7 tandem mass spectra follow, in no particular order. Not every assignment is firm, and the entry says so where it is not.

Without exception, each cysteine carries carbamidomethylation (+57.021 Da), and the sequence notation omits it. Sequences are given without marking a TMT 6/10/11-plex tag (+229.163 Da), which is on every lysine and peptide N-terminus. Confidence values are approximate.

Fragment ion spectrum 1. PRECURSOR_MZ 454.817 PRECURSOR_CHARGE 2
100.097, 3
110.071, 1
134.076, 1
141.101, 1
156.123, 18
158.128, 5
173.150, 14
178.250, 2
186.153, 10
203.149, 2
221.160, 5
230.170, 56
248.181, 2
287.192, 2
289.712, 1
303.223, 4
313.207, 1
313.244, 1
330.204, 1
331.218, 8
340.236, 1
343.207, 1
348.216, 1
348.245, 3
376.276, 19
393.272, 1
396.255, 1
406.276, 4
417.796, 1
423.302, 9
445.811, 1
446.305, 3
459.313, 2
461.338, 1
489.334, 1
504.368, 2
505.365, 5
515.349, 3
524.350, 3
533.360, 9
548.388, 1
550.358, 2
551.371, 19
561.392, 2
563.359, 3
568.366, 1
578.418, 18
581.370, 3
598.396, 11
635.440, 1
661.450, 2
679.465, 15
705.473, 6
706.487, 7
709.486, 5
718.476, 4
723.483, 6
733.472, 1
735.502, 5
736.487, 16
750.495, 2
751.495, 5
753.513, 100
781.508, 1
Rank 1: not identified

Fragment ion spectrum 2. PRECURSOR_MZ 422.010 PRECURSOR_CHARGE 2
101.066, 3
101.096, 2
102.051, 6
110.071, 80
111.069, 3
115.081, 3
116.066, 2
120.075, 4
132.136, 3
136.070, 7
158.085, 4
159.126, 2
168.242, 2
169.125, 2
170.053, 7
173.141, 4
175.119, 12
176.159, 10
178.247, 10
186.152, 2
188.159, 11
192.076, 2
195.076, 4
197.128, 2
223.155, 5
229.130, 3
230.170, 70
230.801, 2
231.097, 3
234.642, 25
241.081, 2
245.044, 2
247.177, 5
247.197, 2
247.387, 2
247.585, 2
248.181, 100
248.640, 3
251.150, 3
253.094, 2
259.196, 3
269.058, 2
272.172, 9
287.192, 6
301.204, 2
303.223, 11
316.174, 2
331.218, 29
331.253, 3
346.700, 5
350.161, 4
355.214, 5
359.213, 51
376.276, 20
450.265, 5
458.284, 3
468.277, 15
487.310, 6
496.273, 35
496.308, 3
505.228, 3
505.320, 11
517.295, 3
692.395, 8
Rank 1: no confident match

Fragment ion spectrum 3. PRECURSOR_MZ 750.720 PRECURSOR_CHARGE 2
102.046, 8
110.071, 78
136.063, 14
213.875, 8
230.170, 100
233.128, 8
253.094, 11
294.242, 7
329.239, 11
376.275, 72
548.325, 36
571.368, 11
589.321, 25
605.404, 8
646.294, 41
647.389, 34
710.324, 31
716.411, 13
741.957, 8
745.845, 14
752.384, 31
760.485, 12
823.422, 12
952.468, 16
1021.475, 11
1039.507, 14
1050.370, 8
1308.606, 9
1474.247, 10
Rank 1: unidentified

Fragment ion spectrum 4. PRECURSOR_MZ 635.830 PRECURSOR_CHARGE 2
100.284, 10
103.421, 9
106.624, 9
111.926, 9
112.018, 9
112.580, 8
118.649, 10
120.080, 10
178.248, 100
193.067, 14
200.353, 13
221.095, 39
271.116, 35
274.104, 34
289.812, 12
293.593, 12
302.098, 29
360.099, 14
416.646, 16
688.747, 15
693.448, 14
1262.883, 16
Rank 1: not identified

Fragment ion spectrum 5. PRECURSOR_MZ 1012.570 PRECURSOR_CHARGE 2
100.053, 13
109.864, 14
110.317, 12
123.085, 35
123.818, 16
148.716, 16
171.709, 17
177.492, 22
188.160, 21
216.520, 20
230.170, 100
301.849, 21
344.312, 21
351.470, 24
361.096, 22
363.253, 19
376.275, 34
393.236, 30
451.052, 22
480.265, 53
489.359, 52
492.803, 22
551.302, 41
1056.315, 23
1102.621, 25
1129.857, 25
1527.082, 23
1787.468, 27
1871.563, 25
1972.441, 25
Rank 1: YSAIQTLDGEIDLK
Certainty: 75%
Assigned peaks: whole tag at 230.17 | y1 at 376.28 | b1 at 393.24 | b2 at 480.27 | y2 at 489.36 | b3 at 551.30

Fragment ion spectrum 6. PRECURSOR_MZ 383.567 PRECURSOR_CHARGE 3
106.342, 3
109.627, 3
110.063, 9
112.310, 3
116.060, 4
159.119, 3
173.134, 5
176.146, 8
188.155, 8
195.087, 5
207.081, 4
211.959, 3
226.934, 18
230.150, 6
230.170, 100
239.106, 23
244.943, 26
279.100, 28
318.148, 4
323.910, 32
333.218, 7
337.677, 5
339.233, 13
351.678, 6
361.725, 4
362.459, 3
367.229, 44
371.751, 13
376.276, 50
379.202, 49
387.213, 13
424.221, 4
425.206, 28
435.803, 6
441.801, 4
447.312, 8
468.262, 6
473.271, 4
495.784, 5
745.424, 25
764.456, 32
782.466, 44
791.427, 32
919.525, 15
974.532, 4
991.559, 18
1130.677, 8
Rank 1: unknown

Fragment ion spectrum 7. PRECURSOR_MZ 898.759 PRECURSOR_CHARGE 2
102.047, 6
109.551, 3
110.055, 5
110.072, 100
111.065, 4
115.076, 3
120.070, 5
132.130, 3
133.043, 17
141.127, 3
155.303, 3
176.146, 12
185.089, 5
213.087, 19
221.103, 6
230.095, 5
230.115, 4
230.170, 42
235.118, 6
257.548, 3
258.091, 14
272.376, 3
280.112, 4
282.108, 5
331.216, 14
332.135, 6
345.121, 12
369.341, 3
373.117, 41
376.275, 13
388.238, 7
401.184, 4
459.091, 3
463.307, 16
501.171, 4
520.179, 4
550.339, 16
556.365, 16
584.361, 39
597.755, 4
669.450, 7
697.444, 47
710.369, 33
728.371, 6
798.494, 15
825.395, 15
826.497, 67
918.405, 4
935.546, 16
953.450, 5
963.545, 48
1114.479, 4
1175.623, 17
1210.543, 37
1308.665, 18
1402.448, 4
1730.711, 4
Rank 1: no peptide assigned

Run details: In terms of species, the sample is from Homo sapiens. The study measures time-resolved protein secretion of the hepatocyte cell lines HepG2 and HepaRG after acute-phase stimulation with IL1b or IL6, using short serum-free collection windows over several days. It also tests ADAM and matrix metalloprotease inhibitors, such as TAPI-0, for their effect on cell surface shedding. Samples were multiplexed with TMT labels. Protease: trypsin. Source instrument: Q Exactive.